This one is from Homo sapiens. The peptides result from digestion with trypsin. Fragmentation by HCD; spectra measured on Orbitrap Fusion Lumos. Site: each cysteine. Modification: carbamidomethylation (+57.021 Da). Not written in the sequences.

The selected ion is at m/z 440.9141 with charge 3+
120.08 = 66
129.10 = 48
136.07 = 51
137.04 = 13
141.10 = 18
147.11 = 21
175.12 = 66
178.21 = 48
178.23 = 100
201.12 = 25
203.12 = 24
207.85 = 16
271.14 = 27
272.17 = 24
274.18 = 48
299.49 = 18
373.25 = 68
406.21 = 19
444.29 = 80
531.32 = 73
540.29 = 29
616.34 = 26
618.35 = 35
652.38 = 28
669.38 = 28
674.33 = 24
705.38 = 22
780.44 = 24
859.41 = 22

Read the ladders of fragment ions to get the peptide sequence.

Precursor m/z 440.9141, charge 3+, neutral mass 1319.720 Da.

Reading from the C-terminal end, the y series starts at water plus a proton (19.018):
y1 175.12: +156.10 = R
y2 274.18: +99.06 = V
y3 373.25: +99.07 = V
y4 444.29: +71.04 = A
y5 531.32: +87.03 = S
y6 618.35: +87.03 = S
y7 705.38: +87.03 = S
Subtracting the last y ion from MH+: 615.35 = an unassigned stretch

Take a proton (1.007) as the start and read the b series from the N-terminus:
b(n) 406.21: +405.20 = an unassigned stretch
b(n) 616.34: +210.13 = a mass that would fit L/I + P

So far the sequence reads (405.20 Da)(210.13 Da)SSSAVVR, with masses in place of the unread parts.

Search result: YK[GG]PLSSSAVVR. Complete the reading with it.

The gap of 405.20 is YK[GG], calculated 405.201.
The gap of 210.13 is PL, calculated 210.137.
Total: 1319.720 Da calculated, 1319.720 Da from the precursor.

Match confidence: 99%
Identified fragments:
m/z 175.12: y1
m/z 274.18: y2
m/z 373.25: y3
m/z 444.29: y4
m/z 531.32: y5
m/z 618.35: y6
m/z 705.38: y7
m/z 406.21: b2
m/z 616.34: b4
m/z 201.12: internal-LS
m/z 136.07: Imm-Y